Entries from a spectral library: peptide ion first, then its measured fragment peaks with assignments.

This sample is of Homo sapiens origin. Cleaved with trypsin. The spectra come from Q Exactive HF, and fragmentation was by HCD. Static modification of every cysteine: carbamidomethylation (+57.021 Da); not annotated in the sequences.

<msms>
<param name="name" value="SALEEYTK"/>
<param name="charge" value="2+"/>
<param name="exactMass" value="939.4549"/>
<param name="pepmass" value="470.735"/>
<msms>
<pt mz="70.029" height="27"/>
<pt mz="70.065" height="30"/>
<pt mz="72.081" height="68"/>
<pt mz="84.081" height="26" assignment="K-17 immonium"/>
<pt mz="86.096" height="100" assignment="L/I immonium"/>
<pt mz="87.055" height="14"/>
<pt mz="88.039" height="9"/>
<pt mz="110.071" height="26"/>
<pt mz="116.016" height="7"/>
<pt mz="120.081" height="23"/>
<pt mz="129.102" height="29" assignment="y1-18"/>
<pt mz="130.086" height="22" assignment="y1-17"/>
<pt mz="131.081" height="60" assignment="a2"/>
<pt mz="133.043" height="15"/>
<pt mz="136.076" height="21" assignment="Y immonium"/>
<pt mz="147.113" height="40" assignment="y1"/>
<pt mz="159.076" height="29" assignment="b2"/>
<pt mz="171.149" height="8"/>
<pt mz="175.119" height="12"/>
<pt mz="185.056" height="14"/>
<pt mz="210.727" height="17"/>
<pt mz="215.139" height="8"/>
<pt mz="225.098" height="17"/>
<pt mz="231.061" height="12"/>
<pt mz="244.165" height="11" assignment="a3"/>
<pt mz="248.160" height="14" assignment="y2"/>
<pt mz="272.171" height="17"/>
<pt mz="294.181" height="19"/>
<pt mz="298.680" height="14"/>
<pt mz="338.675" height="15"/>
<pt mz="365.221" height="14"/>
<pt mz="411.221" height="12" assignment="y3"/>
<pt mz="478.299" height="10"/>
<pt mz="499.295" height="8"/>
<pt mz="522.248" height="8"/>
<pt mz="540.267" height="14" assignment="y4"/>
<pt mz="596.351" height="41"/>
<pt mz="597.345" height="11"/>
<pt mz="669.310" height="24" assignment="y5"/>
<pt mz="782.392" height="21" assignment="y6"/>
</msms>
</msms>
Certainty: almost certain

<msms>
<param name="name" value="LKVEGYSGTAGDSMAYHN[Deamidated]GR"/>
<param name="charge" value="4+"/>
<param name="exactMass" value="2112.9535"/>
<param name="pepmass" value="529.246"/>
<msms>
<pt mz="158.092" height="6" assignment="y1-17"/>
<pt mz="173.093" height="6" assignment="int TA"/>
<pt mz="175.119" height="25" assignment="y1"/>
<pt mz="193.098" height="12"/>
<pt mz="197.128" height="6"/>
<pt mz="201.124" height="17"/>
<pt mz="211.153" height="14"/>
<pt mz="211.177" height="11"/>
<pt mz="212.103" height="6"/>
<pt mz="232.140" height="81" assignment="y2"/>
<pt mz="242.186" height="13" assignment="b2"/>
<pt mz="242.616" height="12" assignment="y4(2+)"/>
<pt mz="260.088" height="13" assignment="int GDS"/>
<pt mz="272.171" height="14"/>
<pt mz="286.139" height="6" assignment="int VEG"/>
<pt mz="324.151" height="8" assignment="y5(2+)"/>
<pt mz="347.167" height="59" assignment="y3"/>
<pt mz="359.195" height="10"/>
<pt mz="359.666" height="13" assignment="y6(2+)"/>
<pt mz="468.701" height="14" assignment="y8(2+)"/>
<pt mz="484.226" height="42" assignment="y4"/>
<pt mz="486.230" height="6"/>
<pt mz="488.281" height="6"/>
<pt mz="520.281" height="7"/>
<pt mz="526.211" height="6" assignment="y9(2+)"/>
<pt mz="554.728" height="29" assignment="y10(2+)"/>
<pt mz="590.246" height="18" assignment="y11(2+)"/>
<pt mz="647.287" height="38" assignment="y5"/>
<pt mz="651.345" height="24"/>
<pt mz="652.349" height="39"/>
<pt mz="690.382" height="12" assignment="b6"/>
<pt mz="703.787" height="6" assignment="y14-18(2+)"/>
<pt mz="718.324" height="47" assignment="y6"/>
<pt mz="764.433" height="36"/>
<pt mz="765.435" height="86"/>
<pt mz="834.430" height="7" assignment="b8"/>
<pt mz="927.492" height="14"/>
<pt mz="928.498" height="100"/>
<pt mz="930.494" height="6"/>
<pt mz="936.402" height="14" assignment="y8"/>
</msms>
</msms>
Certainty: almost certain

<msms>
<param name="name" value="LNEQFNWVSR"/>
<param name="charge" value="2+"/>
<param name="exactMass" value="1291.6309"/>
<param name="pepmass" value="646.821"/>
<msms>
<pt mz="101.071" height="43" assignment="Q immonium"/>
<pt mz="102.055" height="33" assignment="E immonium"/>
<pt mz="104.053" height="20"/>
<pt mz="110.071" height="51"/>
<pt mz="120.081" height="100" assignment="F immonium"/>
<pt mz="129.103" height="82"/>
<pt mz="130.086" height="23"/>
<pt mz="136.076" height="69"/>
<pt mz="147.113" height="37"/>
<pt mz="173.128" height="44"/>
<pt mz="175.119" height="96" assignment="y1"/>
<pt mz="183.113" height="38"/>
<pt mz="184.041" height="23"/>
<pt mz="187.107" height="20" assignment="int VS"/>
<pt mz="197.129" height="21"/>
<pt mz="200.140" height="21" assignment="a2"/>
<pt mz="201.087" height="26"/>
<pt mz="201.123" height="30"/>
<pt mz="211.108" height="31" assignment="b2-17"/>
<pt mz="215.140" height="21"/>
<pt mz="216.098" height="20" assignment="int NE-28"/>
<pt mz="228.134" height="75" assignment="b2"/>
<pt mz="244.093" height="13" assignment="int NE"/>
<pt mz="245.126" height="18" assignment="y2-17"/>
<pt mz="262.151" height="47" assignment="y2"/>
<pt mz="290.145" height="23"/>
<pt mz="347.174" height="41"/>
<pt mz="357.177" height="23" assignment="b3"/>
<pt mz="361.221" height="23" assignment="y3"/>
<pt mz="461.237" height="21"/>
<pt mz="547.297" height="22" assignment="y4"/>
<pt mz="661.343" height="63" assignment="y5"/>
<pt mz="762.457" height="55"/>
<pt mz="808.410" height="93" assignment="y6"/>
<pt mz="919.454" height="23"/>
<pt mz="936.468" height="58" assignment="y7"/>
<pt mz="1065.513" height="68" assignment="y8"/>
<pt mz="1083.467" height="26"/>
<pt mz="1179.549" height="13" assignment="y9"/>
<pt mz="1190.536" height="21"/>
</msms>
</msms>
Certainty: almost certain